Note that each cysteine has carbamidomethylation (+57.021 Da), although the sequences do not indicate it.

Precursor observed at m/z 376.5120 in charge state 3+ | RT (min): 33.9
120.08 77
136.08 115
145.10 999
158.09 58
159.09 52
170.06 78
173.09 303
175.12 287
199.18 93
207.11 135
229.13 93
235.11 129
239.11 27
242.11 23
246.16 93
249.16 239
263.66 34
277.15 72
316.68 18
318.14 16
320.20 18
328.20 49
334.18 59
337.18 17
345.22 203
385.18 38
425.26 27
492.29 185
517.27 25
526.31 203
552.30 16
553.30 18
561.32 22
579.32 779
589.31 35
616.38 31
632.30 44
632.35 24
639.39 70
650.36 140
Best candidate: WTAHDVENR - 90%
Monoisotopic mass: 1126.5156 Da
Precursor mass error: -1.2 ppm
Backbone bonds with an ion: 4 of 8
Assignments:
120.08 77 unknown
136.08 115 unknown
145.10 999 unknown
158.09 58 y1-NH3
159.09 52 W immonium
170.06 78 unknown
173.09 303 unknown
175.12 287 y1
199.18 93 unknown
207.11 135 unknown
229.13 93 unknown
235.11 129 unknown
239.11 27 unknown
242.11 23 unknown
246.16 93 unknown
249.16 239 unknown
263.66 34 unknown
277.15 72 unknown
316.68 18 unknown
318.14 16 unknown
320.20 18 unknown
328.20 49 unknown
334.18 59 unknown
337.18 17 unknown
345.22 203 unknown
385.18 38 y6++
425.26 27 unknown
492.29 185 unknown
517.27 25 y4
526.31 203 unknown
552.30 16 unknown
553.30 18 unknown
561.32 22 unknown
579.32 779 unknown
589.31 35 unknown
616.38 31 unknown
632.30 44 y5
632.35 24 unknown
639.39 70 unknown
650.36 140 unknown

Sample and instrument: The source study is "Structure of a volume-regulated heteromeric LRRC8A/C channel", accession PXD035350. Species listed for the study: Homo sapiens and Mus musculus. The digesting enzyme was trypsin. Acquired on Orbitrap Exploris 480.